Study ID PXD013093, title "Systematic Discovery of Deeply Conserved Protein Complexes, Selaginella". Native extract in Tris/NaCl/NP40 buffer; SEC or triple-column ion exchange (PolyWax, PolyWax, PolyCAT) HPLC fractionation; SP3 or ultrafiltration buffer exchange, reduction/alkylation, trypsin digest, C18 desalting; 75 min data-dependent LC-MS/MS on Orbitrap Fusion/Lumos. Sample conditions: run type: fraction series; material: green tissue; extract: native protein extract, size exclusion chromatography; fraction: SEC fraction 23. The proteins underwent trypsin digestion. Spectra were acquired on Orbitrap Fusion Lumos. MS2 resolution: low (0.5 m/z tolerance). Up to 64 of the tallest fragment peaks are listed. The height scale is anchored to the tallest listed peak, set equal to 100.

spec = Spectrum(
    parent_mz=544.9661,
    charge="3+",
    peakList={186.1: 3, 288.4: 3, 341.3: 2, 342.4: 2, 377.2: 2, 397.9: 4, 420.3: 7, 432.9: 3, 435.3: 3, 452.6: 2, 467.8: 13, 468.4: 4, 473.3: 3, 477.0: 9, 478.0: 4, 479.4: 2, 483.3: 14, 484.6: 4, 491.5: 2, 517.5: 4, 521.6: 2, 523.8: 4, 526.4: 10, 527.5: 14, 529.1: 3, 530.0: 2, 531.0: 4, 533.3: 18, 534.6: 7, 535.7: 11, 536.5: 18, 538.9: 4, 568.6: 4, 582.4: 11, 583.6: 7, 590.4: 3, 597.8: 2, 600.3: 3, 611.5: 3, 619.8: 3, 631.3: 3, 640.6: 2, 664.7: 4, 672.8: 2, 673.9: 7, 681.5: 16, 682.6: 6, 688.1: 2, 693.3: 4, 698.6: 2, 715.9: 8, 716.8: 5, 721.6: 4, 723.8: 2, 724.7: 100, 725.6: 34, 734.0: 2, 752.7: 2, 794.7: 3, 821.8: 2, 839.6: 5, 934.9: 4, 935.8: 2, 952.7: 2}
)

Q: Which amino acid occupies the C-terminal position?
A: Arginine, i.e. R.

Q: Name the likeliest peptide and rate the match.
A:
* ANPTALLLSAVM(+15.99)M(+15.99)LR - secure

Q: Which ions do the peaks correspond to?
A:
ion	m/z
y2	288.4
b8^2+	397.9
y3	435.3
y8^2+ or b10^2+	477.0
b11^2+	526.4
y9^2+	533.3
b6	568.6
y4	582.4
y5 or b7	681.5
y13^2+	724.7
b8	794.7
y7	839.6

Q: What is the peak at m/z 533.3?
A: Peak at m/z 533.3, assigned y9^2+: the last 9 residues (LLSAVMMLR), charge 2+.

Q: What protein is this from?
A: Isopropylmalate dehydrogenase-like domain-containing protein (SELMODRAFT_160113, D8T1A5), residues 308 to 322 (other genes whose proteins hold it: 1).

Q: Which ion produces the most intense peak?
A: The ion y13^2+ accounts for m/z 724.7: the last 13 residues (PTALLLSAVMMLR), charge 2+.